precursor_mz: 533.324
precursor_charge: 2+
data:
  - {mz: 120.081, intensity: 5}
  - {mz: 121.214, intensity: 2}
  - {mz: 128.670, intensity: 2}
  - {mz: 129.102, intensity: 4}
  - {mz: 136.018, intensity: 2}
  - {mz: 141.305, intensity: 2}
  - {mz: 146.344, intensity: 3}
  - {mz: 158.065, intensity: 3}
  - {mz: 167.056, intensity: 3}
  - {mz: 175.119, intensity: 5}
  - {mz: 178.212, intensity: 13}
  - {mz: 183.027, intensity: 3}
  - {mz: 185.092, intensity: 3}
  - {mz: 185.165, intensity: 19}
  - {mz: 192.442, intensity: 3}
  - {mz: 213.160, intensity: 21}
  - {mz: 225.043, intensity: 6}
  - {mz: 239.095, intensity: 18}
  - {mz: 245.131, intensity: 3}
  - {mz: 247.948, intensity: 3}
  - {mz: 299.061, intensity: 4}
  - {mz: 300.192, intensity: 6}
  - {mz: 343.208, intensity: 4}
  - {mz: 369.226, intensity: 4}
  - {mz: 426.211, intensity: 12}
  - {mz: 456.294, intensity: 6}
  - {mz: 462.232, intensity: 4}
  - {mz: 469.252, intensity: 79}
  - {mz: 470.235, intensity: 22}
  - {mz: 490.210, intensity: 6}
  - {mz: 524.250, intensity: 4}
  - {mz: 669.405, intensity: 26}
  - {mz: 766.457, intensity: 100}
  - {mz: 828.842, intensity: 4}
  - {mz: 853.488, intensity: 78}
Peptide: LVSPGGVLAPR
Reliability: very high
Alternative assignments: none in contention
Mods: none; Formula: C48H84N14O13; Calculated mass: 1064.6342 Da; Share of listed intensity explained: 56%; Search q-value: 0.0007; Measured neutral mass: 1064.633 Da
Matched peaks:
y1	175.119
int SP	185.092
a2	185.165
b2	213.160
b3	300.192
y3	343.208
y4	456.294
y7	669.405
y8	766.457
y9	853.488

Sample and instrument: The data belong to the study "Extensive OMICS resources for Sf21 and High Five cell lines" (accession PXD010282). Organisms in this study: Spodoptera frugiperda and Trichoplusia ni. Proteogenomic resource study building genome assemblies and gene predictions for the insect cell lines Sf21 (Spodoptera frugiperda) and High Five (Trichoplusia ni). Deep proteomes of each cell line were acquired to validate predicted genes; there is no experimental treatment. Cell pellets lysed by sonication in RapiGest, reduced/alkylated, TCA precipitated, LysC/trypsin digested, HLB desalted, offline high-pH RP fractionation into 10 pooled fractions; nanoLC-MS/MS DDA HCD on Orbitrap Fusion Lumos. Sample details: strain: High Five; material: cells; extract: tryptic peptides, high pH reversed-phase prefractionated; method: MaxQuant Andromeda peak list, HCD FTMS. The proteins were cleaved with trypsin. The peak lists were processed by MaxQuant, which moves fragments of known charge to their 1+ m/z.